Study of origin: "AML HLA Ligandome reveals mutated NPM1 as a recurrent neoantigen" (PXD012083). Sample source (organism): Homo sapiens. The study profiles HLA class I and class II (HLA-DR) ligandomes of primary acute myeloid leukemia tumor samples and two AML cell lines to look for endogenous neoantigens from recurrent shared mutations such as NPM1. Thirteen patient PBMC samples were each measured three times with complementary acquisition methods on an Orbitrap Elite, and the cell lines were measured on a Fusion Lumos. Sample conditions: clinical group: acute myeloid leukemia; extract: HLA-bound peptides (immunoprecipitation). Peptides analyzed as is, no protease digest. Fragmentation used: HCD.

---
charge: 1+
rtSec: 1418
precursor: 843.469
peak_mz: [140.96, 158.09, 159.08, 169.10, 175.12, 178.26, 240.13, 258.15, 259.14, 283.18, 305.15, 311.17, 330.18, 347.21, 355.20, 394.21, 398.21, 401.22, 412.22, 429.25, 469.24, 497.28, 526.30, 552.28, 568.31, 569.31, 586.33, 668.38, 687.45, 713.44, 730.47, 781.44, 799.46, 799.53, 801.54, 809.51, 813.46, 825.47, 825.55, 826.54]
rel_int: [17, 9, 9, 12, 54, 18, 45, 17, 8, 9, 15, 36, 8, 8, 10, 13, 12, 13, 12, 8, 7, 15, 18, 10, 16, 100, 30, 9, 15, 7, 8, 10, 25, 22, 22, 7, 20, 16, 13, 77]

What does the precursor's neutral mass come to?
842.462 Da, calculated as (m/z − 1.00728) × 1.

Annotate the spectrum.
175.12 = y1 | 347.21 = y3 | 586.33 = y6 | 159.08 = b2 | 258.15 = b3 | 355.20 = b4 | 497.28 = b6 | 568.31 = b7 | 401.22 = y4-NH3 | 569.31 = y6-NH3 | 668.38 = y7-NH3 | 825.47 = precursor-H2O | 240.13 = int. PAA | 311.17 = int. PAAA | 412.22 = int. PAAAT

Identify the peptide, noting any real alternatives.
1. SAVPAAATR: near certain

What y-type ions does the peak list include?
y1, y3 and y6.

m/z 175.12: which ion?
That peak, m/z 175.12, is y1: the last residue (R), charge 1+.